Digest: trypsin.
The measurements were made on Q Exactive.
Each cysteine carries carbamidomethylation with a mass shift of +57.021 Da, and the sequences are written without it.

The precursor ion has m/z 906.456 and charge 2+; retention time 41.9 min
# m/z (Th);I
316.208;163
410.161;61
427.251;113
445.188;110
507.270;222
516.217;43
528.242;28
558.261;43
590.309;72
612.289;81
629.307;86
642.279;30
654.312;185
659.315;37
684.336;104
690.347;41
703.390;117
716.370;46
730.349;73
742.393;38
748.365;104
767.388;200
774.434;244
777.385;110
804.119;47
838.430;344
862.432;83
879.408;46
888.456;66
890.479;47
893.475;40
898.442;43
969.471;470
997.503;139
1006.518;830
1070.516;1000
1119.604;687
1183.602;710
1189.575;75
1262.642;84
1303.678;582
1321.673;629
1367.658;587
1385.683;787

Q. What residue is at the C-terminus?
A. R, arginine.

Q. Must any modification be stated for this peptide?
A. Yep: oxidation on W5 and oxidation on M11.

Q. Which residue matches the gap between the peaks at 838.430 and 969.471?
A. A gap of 131.041 fits methionine (M), residue mass 131.040.

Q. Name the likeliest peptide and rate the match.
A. LANQW[+15.9949]LTMALM[+15.9949]GGFAR
Confidence: highly likely, 90%

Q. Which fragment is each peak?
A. 507.270 [y5+], 654.312 [y6+], 767.388 [y7+], 838.430 [y8+], 969.471 [y9+], 1070.516 [y10+], 1183.602 [y11+], 1385.683 [y12+], 629.307 [b5+], 742.393 [b6+], 590.309 [y6-CH4SO+], 703.390 [y7-CH4SO+], 774.434 [y8-CH4SO+], 1006.518 [y10-CH4SO+], 1119.604 [y11-CH4SO+], 1321.673 [y12-CH4SO+], 1367.658 [y12-H2O+], 684.336 [y12-H2O++], 748.365 [y13-H2O++], 445.188 [int(NQW[+15.9949])]

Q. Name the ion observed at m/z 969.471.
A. m/z 969.471: y9+, the last 9 residues (MALMGGFAR), charge 1+.

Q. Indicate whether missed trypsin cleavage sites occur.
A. Count: 0.

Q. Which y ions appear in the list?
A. y5, y6, y7, y8, y9, y10, y11 and y12.